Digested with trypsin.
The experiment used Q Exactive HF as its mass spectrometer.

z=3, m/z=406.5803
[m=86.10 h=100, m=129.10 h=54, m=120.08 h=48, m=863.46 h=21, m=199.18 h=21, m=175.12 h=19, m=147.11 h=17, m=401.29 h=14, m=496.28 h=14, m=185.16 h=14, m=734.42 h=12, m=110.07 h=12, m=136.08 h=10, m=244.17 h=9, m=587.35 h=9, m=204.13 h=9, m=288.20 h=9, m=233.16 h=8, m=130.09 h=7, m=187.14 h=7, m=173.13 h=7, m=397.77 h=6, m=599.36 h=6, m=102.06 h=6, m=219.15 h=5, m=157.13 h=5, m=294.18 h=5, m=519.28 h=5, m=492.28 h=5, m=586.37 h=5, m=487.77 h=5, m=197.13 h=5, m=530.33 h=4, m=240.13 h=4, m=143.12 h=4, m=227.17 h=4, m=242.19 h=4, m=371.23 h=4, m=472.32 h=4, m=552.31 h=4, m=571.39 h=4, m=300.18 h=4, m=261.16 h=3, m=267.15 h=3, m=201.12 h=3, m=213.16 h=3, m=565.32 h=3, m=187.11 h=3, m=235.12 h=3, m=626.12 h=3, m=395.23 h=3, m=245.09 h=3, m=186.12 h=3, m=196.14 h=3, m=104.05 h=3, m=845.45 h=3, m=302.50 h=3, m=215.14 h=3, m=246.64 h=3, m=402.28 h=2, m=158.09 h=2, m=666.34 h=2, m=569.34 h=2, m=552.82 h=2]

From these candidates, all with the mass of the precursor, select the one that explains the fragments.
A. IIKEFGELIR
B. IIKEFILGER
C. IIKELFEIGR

A

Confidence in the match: 99%
Assignments:
y1+	175.12
y2+	288.20
y3+	401.29
y4+	530.33
y5+	587.35
y5++	294.18
y6+	734.42
y7+	863.46
y8++	496.28
y9++	552.82
b2+	227.17
y1-NH3+	158.09
y5-H2O+	569.34
y7-H2O+	845.45
y8-NH3++	487.77
a2+	199.18
int(IK)	242.19
int(IKE)	371.23
immonium L/I	86.10
immonium E	102.06
immonium F	120.08